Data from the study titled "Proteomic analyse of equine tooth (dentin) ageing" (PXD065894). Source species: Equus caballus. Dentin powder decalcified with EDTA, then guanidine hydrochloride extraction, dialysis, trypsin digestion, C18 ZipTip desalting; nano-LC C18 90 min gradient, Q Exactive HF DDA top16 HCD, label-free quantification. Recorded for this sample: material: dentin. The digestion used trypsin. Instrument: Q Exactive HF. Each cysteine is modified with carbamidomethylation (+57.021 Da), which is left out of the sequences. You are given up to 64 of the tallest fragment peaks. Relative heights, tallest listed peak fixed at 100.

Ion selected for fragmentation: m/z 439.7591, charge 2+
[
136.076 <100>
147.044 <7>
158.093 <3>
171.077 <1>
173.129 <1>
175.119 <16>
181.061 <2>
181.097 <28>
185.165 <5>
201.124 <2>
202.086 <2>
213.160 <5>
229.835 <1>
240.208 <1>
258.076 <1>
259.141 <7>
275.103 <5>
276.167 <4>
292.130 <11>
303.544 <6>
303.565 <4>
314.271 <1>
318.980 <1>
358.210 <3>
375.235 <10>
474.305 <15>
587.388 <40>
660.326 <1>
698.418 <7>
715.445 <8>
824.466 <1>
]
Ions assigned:
| m/z | ion |
|---|---|
| 136.076 | Imm-Y |
| 158.093 | y1-NH3+ |
| 173.129 | internal VT-CO |
| 175.119 | y1+ |
| 185.165 | internal LV-CO |
| 201.124 | internal VT |
| 213.160 | internal LV |
| 259.141 | y2-NH3+ |
| 275.103 | b2-NH3+ |
| 276.167 | y2+ |
| 292.130 | b2+ |
| 358.210 | y3-NH3+ |
| 375.235 | y3+ |
| 474.305 | y4+ |
| 587.388 | y5+ |
| 698.418 | y6-NH3+ |
| 715.445 | y6+ |
Sequence: YQLVVTR, secure
Theoretical neutral mass: 877.5022 Da
Precursor error: +1.7 ppm
Share of listed intensity explained: 80%
Bonds covered: 6 of 6
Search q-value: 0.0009